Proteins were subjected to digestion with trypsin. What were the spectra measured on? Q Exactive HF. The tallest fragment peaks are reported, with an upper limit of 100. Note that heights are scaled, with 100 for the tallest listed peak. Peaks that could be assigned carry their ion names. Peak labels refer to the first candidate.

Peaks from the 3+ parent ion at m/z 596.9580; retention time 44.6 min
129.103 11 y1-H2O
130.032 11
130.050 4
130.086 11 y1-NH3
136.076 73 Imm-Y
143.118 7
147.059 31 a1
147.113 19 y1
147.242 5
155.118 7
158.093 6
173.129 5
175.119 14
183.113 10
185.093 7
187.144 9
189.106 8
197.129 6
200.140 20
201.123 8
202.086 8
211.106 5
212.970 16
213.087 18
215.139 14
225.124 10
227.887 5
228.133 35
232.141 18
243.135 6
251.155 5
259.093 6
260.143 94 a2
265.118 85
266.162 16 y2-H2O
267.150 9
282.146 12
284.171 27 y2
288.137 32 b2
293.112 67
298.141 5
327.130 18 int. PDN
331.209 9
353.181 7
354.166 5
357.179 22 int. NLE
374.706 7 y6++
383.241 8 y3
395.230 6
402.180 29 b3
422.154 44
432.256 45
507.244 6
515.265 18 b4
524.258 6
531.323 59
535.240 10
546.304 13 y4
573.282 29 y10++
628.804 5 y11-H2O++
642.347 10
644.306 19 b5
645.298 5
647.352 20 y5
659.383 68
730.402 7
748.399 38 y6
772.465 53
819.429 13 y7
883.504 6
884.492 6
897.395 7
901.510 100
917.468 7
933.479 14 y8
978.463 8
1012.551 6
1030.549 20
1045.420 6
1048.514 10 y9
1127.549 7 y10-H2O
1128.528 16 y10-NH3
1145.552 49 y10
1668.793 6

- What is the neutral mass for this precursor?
  Applying (m/z − 1.00728) × 3 yields 1787.852 Da.

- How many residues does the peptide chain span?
  It has 15 residues.

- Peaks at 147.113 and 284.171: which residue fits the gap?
  The peaks are 137.058 apart, matching histidine (H) with residue mass 137.059.

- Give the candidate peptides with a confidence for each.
  C[Propionamide]INLEPDNATTYVHK (almost certain)
Likely interfering peptide: YEELQVTVGR [z=2] - 175.119: y1 | 232.141: y2 | 293.112: b2 | 331.209: y3 | 422.154: b3 | 432.256: y4 | 531.323: y5 | 535.240: b4 | 659.383: y6 | 772.465: y7 | 901.510: y8 | 1030.549: y9